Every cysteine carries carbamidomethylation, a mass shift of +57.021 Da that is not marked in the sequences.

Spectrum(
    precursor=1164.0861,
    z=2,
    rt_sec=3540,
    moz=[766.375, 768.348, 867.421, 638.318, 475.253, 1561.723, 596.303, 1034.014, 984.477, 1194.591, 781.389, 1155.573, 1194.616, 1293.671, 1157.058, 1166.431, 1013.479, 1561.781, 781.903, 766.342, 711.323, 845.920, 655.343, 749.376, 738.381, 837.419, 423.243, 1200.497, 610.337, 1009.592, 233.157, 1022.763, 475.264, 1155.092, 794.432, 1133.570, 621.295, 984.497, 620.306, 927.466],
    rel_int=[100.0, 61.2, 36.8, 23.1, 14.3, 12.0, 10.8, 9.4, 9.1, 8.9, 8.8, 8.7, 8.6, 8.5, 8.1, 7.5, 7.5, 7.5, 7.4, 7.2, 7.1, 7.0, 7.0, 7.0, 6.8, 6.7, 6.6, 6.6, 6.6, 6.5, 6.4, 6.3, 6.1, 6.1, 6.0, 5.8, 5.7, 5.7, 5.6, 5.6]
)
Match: FLVDYQPGNVVDIVGDSSFQK
Reliability: 99%
Bond coverage: 11 of 20 | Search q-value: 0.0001 | Protein match: Large ribosomal subunit protein eL21 (rpl21e, A0ABY6HTB8) | Protein's organism: Candidatus Lokiarchaeum | Residues whose order the peaks leave open: F1-L2, P7-N9, V11-I13, S17-K21
Marked peaks:
mz,ion
596.303,y5
711.323,y6 +D
768.348,y7 +G
867.421,y8 +V
1194.591,y11 +VDI
1293.671,y12 +V
1561.781,y15 +PGN
781.389,y15²⁺
984.477,y18²⁺ +DYQ
1034.014,y19²⁺ +V
475.253,b4
638.318,b5 +Y
766.375,b6 +Q
1133.570,b10
620.306,b5-H2O
738.381,a6
1155.092,prec-H2O²⁺
1155.573,prec-NH3²⁺

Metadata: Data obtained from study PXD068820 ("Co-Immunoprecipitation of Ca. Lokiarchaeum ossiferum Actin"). The biological material was derived from Candidatus Lokiarchaeum ossiferum. Mild formaldehyde crosslinking, detergent lysis, anti-Lokiactin or IgG magnetic-bead IP; on-bead LysC/trypsin digestion, C18 StageTips; nanoLC (Aurora C18, 60 min gradient) on timsTOF HT in DDA-PASEF mode; FragPipe label-free quantification. Conditions of this sample: material: formaldehyde-crosslinked cell lysate; treatment: anti-Lokiactin antibody pull-down; extract: immunoprecipitation, on-bead digest. The protein sample was treated with trypsin for digestion. Acquired on timsTOF HT.